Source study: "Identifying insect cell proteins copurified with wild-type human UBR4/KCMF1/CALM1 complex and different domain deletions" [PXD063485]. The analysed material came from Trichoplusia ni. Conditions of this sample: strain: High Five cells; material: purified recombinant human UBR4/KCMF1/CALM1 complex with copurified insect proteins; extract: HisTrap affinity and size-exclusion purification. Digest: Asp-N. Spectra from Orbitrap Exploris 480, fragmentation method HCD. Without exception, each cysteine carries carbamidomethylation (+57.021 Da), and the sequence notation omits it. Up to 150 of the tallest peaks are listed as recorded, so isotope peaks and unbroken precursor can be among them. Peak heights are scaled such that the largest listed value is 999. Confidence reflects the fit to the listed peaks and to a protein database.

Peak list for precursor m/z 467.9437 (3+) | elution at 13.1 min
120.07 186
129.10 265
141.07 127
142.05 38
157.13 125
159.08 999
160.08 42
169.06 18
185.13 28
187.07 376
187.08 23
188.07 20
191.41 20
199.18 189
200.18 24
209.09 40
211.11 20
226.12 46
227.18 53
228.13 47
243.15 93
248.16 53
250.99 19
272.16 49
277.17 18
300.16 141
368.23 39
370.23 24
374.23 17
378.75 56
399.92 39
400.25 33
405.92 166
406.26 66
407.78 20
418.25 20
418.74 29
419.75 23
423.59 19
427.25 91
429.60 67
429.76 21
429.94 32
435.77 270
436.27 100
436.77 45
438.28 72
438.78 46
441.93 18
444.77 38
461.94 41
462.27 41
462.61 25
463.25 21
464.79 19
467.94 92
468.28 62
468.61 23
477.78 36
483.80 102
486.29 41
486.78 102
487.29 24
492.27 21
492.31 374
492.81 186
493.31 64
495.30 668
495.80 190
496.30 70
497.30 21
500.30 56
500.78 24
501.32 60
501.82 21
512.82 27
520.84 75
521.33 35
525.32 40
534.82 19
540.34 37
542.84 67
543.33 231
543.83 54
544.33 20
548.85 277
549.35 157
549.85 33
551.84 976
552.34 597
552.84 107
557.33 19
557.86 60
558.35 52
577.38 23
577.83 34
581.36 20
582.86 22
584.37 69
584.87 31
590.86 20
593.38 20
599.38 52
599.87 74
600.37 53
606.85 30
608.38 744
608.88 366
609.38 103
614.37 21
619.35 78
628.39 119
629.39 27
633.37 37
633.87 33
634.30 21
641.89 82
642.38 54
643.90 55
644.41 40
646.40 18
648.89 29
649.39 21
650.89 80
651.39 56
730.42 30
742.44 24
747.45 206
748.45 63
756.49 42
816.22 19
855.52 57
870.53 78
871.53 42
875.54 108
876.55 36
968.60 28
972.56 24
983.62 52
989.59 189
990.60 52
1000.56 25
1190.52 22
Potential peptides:
- DALLLEVISKSLT (0.98)
Molecular formula: C63H112N14O21
Calculated mass: 1400.8126 Da
Intensity explained: 61%
Bond coverage: 5 of 12
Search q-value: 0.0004
Source protein: DALR anticodon-binding domain-containing protein 3 (LOC113499931, A0A7E5W758)
Taxon: Trichoplusia ni
Order taken from the database: L5-L12
Fragment assignments:
y1	120.07
internal AL-CO	157.13
a2	159.08
a2 13C	160.08
b2-H2O	169.06
internal AL	185.13
b2	187.07
b2 13C	188.07
internal LL-CO	199.18
internal LL-CO 13C	200.18
internal LL	227.18
a3	272.16
b3	300.16
y10^3	368.23
y11^3	405.92
y11^3 13C	406.26
y12^3	429.60
y12^3 13C	429.94
precursor-H2O^3	461.94
precursor-NH3^3	462.27
precursor-NH3^3 13C	462.61
precursor^3	467.94
precursor^3 13C	468.28
precursor^3 13C2	468.61
y9-H2O^2	486.29
y9-NH3^2	486.78
y9-NH3^2 13C	487.29
y9^2	495.30
y9^2 13C	495.80
y9^2 13C2	496.30
y10-H2O^2	542.84
y10-NH3^2	543.33
y10-NH3^2 13C	543.83
y10-NH3^2 13C2	544.33
y10^2	551.84
y10^2 13C	552.34
y10^2 13C2	552.84
y11-H2O^2	599.38
y11-NH3^2	599.87
y11-NH3^2 13C	600.37
y11^2	608.38
y11^2 13C	608.88
y11^2 13C2	609.38
b12-NH3^2	633.37
b12-NH3^2 13C	633.87
b12^2	641.89
b12^2 13C	642.38
y12^2	643.90
y12^2 13C	644.41
y9-NH3	972.56
y9	989.59
y9 13C	990.60